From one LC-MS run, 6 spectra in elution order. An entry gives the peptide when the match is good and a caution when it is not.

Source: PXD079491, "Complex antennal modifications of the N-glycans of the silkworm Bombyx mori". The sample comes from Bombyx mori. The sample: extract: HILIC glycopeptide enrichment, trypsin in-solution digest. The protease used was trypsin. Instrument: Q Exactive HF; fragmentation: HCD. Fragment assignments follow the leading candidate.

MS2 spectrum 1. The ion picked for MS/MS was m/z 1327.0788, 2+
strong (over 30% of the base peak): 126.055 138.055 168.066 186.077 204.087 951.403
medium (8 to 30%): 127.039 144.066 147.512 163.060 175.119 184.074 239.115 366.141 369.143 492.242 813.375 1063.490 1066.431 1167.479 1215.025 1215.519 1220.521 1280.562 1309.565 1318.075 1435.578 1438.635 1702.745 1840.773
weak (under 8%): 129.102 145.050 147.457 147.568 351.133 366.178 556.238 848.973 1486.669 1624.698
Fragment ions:
175.119 → y1 +R
492.242 → y4 +STE
951.403 → y9
1066.431 → y10 +N[+0.9840]
1167.479 → y11 +T
1280.562 → y12 +L
1438.635 → y14 +SA
1624.698 → y16 +AD
1840.773 → y18 +SE
239.115 → b2 +HT
556.238 → b5 +STE
813.375 → b8 +SGL
1215.519 → b12
1486.669 → b15 +SAL
1702.745 → b17 +TN[+0.9840]
1318.075 → parent-H2O^2
Top candidate: HTSTESGLSEADSALTN[+0.9840]GSAEDSTER (90%)
Modifications: deamidation on N17
Error: +6.0 ppm
Share of listed intensity explained: 34%
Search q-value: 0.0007
Source protein: Septin (732880, Q1HQB2)
Stretches of unproven order: H1-T2, S3-E5, S6-L8, S9-E10, A11-D12, S13-A14, G18-D22, S23-E25

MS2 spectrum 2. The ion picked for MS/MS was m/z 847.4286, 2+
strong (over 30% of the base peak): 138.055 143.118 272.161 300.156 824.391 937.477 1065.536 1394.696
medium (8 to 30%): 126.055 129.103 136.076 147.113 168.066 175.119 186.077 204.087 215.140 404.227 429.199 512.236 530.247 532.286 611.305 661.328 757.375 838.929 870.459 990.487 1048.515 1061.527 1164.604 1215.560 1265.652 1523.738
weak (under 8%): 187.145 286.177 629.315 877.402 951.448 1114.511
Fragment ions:
175.119 → y1 +R
404.227 → y3 +TQ
532.286 → y4 +Q
661.328 → y5 +E
824.391 → y6 +Y
937.477 → y7 +L
1065.536 → y8 +Q
1164.604 → y9 +V
1265.652 → y10 +T
1394.696 → y11 +E
1523.738 → y12 +E
300.156 → b2 +[+57.0215]-LE
429.199 → b3 +E
530.247 → b4 +T
629.315 → b5 +V
757.375 → b6 +Q
870.459 → b7 +L
1048.515 → y8-NH3
512.236 → b4-H2O
611.305 → b5-H2O
143.118 → a1
272.161 → a2
136.076 → imm(Y)
Top candidate: [+57.0215]-LEETVQLYEQTQR (90%)
Modifications: carbamidomethylation on the N-terminus
Error: +6.4 ppm
Share of listed intensity explained: 76%
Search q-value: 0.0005
Source protein: Paramyosin (100174848, B3VTP0)
Stretches of unproven order: T11-Q12

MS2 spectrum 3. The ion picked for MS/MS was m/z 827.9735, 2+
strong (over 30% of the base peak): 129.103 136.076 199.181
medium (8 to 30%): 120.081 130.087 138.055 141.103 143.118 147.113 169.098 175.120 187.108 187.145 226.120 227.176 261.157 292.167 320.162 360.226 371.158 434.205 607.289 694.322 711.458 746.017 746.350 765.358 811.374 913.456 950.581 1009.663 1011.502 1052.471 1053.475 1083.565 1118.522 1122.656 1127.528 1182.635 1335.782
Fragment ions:
147.113 → y1 +K
261.157 → y2 +N
360.226 → y3 +V
950.581 → y9
1335.782 → y13
320.162 → b2 +[+57.0215]-VY
434.205 → b3 +N
913.456 → b8
1083.565 → b10 +LG
1182.635 → b11 +V
130.087 → y1-NH3
129.103 → a1
292.167 → a2
136.076 → imm(Y)
Top candidate: [+57.0215]-VYNVTAHALGVIVNK (70%); another sequence or form (30%)

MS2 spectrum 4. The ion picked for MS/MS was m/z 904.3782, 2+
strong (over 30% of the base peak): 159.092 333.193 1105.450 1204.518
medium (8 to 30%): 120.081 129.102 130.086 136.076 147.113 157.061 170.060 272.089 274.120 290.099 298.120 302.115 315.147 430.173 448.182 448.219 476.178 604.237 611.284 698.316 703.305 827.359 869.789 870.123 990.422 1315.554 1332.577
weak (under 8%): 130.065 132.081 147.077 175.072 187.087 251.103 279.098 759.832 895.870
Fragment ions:
147.113 → y1 +K
333.193 → y2 +W
448.219 → y3 +D
611.284 → y4 +Y
698.316 → y5 +S
827.359 → y6 +E
990.422 → y7 +Y
1105.450 → y8 +D
1204.518 → y9 +V
1332.577 → y10 +Q
759.832 → y11^2 +W
175.072 → b2 +SS
290.099 → b3 +D
476.178 → b4 +W
604.237 → b5 +Q
703.305 → b6 +V
129.102 → y1-H2O
130.086 → y1-NH3
1315.554 → y10-NH3
157.061 → b2-H2O
272.089 → b3-H2O
147.077 → a2
448.182 → a4
895.870 → parent-NH3^2
251.103 → internal SY
274.120 → internal DW-CO
279.098 → internal DY
302.115 → internal DW
315.147 → internal WQ
430.173 → internal DWQ
136.076 → imm(Y)
159.092 → imm(W)
Top candidate: SSDWQVDYESYDWK (99%)
Modifications: none
Error: +2.5 ppm
Share of listed intensity explained: 92%
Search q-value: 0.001
Stretches of unproven order: none

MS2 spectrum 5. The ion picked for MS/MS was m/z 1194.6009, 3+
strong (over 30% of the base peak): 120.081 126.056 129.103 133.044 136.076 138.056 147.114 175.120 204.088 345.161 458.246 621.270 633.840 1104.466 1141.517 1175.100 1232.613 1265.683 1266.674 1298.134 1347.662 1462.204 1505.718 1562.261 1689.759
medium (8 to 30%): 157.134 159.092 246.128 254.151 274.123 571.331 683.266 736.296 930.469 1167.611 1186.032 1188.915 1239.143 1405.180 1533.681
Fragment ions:
175.120 → y1 +R
1405.180 → y27^2
1188.915 → parent-NH3^3
136.076 → imm(Y)
159.092 → imm(W)
Top candidate: IM[+15.9949]VREAGGVGGAGGPGGAAWEEPEYRPEPYRPPR (25%); PVAEEFQASWADEVEIDQGVLPPPSEVVEN[+0.9840]GLK as its M+2 isotope (15%); PVAEEFQASWADEVEIDQGVLPPPSEVVENGLK as its M+3 isotope (5%); another sequence or form (55%)

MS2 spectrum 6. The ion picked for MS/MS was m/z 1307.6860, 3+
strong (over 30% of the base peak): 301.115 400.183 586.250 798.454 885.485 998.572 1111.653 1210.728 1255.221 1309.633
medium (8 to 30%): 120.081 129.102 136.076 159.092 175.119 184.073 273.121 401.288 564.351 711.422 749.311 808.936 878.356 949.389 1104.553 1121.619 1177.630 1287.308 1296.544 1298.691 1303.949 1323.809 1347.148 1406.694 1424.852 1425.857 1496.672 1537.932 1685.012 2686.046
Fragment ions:
175.119 → y1 +R
401.288 → y3 +IL
564.351 → y4 +Y
711.422 → y5 +F
798.454 → y6 +S
885.485 → y7 +S
998.572 → y8 +L
1111.653 → y9 +I
1210.728 → y10 +V
1323.809 → y11 +I
1424.852 → y12 +T
1537.932 → y13 +L
1685.012 → y14 +F
301.115 → b2 +[+57.0215]-NE
400.183 → b3 +V
586.250 → b5 +AD
749.311 → b6 +Y
878.356 → b7 +E
949.389 → b8 +A
1296.544 → b11-H2O
1496.672 → b13-H2O
273.121 → a2
120.081 → imm(F)
136.076 → imm(Y)
1425.857 → y12 M+1
Top candidate: [+57.0215]-NEVADYEATTYSIFYNNALFLTIVILSSFYILR (75%); another sequence or form (25%)